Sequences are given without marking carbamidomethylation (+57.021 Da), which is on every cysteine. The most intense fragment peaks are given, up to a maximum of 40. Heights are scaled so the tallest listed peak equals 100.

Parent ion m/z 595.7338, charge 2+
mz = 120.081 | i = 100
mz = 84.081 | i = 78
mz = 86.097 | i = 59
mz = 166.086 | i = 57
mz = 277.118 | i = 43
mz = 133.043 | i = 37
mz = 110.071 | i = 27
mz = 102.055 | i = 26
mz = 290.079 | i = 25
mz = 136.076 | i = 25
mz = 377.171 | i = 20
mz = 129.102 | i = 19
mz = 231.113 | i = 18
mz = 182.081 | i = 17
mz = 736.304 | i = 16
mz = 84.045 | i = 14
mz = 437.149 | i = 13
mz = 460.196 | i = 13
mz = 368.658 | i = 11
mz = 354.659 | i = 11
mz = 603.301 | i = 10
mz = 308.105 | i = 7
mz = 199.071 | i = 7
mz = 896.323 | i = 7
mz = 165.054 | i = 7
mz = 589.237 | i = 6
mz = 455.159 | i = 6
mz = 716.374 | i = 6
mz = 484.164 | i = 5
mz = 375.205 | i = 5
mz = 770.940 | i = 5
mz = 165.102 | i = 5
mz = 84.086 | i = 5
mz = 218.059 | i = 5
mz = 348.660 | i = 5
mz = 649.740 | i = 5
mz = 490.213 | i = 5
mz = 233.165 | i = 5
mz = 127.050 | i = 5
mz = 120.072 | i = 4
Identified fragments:
166.086  y1
455.159  y3
218.059  b2
460.196  b3
589.237  b4
736.304  b5
368.658  b5++
277.118  y2-H2O
437.149  y3-H2O
133.043  a1
290.079  int(CE)
308.105  int(FC)
84.045  immonium E-H2O
102.055  immonium E
120.081  immonium F
Peptide call: CGK(gg)EFCEF
How sure: 99%
Other candidates: none
Modifications: a diglycine remnant of ubiquitin on K3; Molecular formula: C50H71N13O17S2; Calculated monoisotopic mass: 1189.4532 Da; Bond coverage: 5 of 7; Source protein: cAMP-dependent protein kinase catalytic subunit beta (Prkacb, P68181); Position in protein: 344-351; Organism: Mus musculus; Order not shown by the fragments: C1-G2, C6-E7

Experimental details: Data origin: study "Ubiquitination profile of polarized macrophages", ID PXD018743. The origin of the sample is Mus musculus. Conditions of this sample: material: macrophages; treatment: vehicle (PBS); extract: K-ε-GG ubiquitin remnant peptide enrichment. Digest: trypsin. Spectra from Q Exactive, fragmentation method HCD.